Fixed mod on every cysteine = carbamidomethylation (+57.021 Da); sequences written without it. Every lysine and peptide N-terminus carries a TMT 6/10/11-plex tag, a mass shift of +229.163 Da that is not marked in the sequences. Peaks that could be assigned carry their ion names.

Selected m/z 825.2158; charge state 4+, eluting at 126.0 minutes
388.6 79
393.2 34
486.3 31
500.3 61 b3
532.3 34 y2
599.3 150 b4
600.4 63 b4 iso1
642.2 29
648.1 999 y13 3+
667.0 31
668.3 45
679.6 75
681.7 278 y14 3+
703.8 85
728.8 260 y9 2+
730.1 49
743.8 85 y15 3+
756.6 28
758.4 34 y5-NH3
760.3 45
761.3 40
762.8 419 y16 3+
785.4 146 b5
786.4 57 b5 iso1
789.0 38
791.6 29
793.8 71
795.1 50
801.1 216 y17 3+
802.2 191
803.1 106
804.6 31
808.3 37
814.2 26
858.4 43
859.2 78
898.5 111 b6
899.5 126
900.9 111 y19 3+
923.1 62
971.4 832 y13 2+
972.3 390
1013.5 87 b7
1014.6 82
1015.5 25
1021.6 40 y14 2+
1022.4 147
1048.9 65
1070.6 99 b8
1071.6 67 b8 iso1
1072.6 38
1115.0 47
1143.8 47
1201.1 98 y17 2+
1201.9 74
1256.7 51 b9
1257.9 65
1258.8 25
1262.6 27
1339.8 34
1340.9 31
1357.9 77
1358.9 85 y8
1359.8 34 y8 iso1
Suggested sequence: AAQVWLN[+0.9840]GWTPQIFPKPEAGDRK
Conf.: 90%
PTMs: deamidation on N7
Molecular formula: C145[13C]12H240N35[15N]3O39
Calculated mass: 3296.8279 Da
Precursor error: +1.9 ppm
Cleavages seen: 11 of 22
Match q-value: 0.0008
Protein match: Arf GTPase activating protein (PAPYR_2276, A0ABQ8UPZ7)
Protein's organism: Paratrimastix pyriformis

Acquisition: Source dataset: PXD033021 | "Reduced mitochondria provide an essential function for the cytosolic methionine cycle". Sample source (organism): Paratrimastix pyriformis. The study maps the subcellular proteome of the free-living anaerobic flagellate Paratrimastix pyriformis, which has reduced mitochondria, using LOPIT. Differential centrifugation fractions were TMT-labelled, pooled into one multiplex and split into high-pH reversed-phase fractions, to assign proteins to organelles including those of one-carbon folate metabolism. Sample details: material: cells; tmt channels: differential centrifugation subcellular fractions (LOPIT). Peptides were generated by digestion with trypsin. Acquisition: CID on Orbitrap Fusion. Expect fragment mass errors of up to 0.5 m/z.